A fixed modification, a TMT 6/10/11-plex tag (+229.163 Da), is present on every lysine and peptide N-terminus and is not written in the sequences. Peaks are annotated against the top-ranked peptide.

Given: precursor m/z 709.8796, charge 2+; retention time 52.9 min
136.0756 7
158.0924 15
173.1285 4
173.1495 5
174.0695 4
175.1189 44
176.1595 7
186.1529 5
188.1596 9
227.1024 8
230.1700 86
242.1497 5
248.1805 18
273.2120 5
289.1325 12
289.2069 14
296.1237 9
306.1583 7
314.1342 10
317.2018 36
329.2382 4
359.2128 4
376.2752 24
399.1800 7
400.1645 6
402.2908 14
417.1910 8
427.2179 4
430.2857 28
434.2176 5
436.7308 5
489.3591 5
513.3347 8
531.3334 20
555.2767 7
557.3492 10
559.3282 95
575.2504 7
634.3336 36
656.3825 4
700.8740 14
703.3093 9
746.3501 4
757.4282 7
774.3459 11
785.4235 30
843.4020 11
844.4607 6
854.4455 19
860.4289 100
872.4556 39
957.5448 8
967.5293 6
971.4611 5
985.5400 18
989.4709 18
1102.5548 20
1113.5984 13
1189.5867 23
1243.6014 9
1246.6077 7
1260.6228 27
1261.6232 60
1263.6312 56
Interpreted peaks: y1 175.1189 | y2 306.1583 | y3 434.2176 | y5 634.3336 | y7 860.4289 | y8 989.4709 | y9 1102.5548 | b1 317.2018 | b2 430.2857 | b3 559.3282 | b4 656.3825 | b5 785.4235 | b6 872.4556 | b7 985.5400 | b8 1113.5984 | y1-NH3 158.0924 | y2-NH3 289.1325 | y3-NH3 417.1910 | y6-NH3 746.3501 | y7-NH3 843.4020 | y8-H2O 971.4611 | b6-H2O 854.4455 | b7-H2O 967.5293 | a1 289.2069 | a2 402.2908 | a3 531.3334 | a5 757.4282 | a6 844.4607 | a7 957.5448 | precursor-H2O²⁺ 700.8740 | int EP 227.1024 | int LQ 242.1497 | int PES-H2O 296.1237 | int PES 314.1342 | int PESL 427.2179 | int PESLQ 555.2767 | tag ion 230.1700
Interpretation: SLEPESLQMR
ID confidence: confident
Molecular formula: C57[13C]4H104N15[15N]O20S
Error: +0.6 ppm
Bonds covered: 9 of 9
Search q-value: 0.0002
Residues whose order the peaks leave open: none

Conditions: The sample was prepared from Drosophila melanogaster. Sample details: run type: fraction series; strain: w1118; material: thorax (skeletal muscle), male; mixed conditions: age 1 week and 8 weeks; fraction: 12. Digestion protease: trypsin. MS2 spectra: HCD, acquired on Orbitrap Fusion.